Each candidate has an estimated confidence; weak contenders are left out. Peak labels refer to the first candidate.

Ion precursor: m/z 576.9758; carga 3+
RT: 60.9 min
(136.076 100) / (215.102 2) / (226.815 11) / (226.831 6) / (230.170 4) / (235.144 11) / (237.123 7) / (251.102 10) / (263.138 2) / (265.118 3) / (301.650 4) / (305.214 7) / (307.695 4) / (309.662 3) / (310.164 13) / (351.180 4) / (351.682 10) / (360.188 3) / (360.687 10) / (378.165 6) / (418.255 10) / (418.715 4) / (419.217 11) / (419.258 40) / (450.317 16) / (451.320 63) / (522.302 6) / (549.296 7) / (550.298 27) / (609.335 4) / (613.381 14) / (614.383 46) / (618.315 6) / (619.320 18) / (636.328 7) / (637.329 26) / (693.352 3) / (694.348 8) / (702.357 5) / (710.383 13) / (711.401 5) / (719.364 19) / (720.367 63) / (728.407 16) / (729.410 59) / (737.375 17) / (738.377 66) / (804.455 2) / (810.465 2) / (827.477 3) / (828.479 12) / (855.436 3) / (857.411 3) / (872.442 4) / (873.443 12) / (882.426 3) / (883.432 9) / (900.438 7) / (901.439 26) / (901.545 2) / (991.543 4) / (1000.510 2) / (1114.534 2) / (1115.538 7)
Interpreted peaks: 451.320 -> y(1)+ +K[TMTpro] | 614.383 -> y(2)+ +Y | 307.695 -> y(2)++ | 729.410 -> y(3)+ +D | 828.479 -> y(4)+ +V | 991.543 -> y(5)+ +Y | 419.258 -> b(1)+ +[TMTpro]-N | 550.298 -> b(2)+ +M | 637.329 -> b(3)+ +S | 738.377 -> b(4)+ +T | 901.439 -> b(5)+ +Y | 1000.510 -> b(6)+ +V | 1115.538 -> b(7)+ +D | 711.401 -> y(3)-H2O+ | 810.465 -> y(4)-H2O+ | 619.320 -> b(3)-H2O+ | 720.367 -> b(4)-H2O+ | 883.432 -> b(5)-H2O+ | 522.302 -> a(2)+ | 609.335 -> a(3)+ | 710.383 -> a(4)+ | 873.443 -> a(5)+ | 215.102 -> int. VD | 235.144 -> int. YV-CO | 237.123 -> int. TY-CO | 263.138 -> int. YV | 265.118 -> int. TY | 378.165 -> int. YVD | 136.076 -> Y immonium | 305.214 -> tag ion
Leading candidate: [TMTpro]-NMSTYVDYK[TMTpro] (confidence 0.99)
Modified residues: a TMTpro tag on the N-terminus and a TMTpro tag on K9
Monoisotopic mass: 1727.9050 Da
Error: +0.4 ppm
Backbone bonds with an ion: 8 of 8
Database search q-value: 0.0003
Measured neutral mass: 1727.906 Da
Residues whose order the peaks leave open: none

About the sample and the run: enzyme=trypsin. The experiment used Orbitrap Fusion Lumos as its mass spectrometer.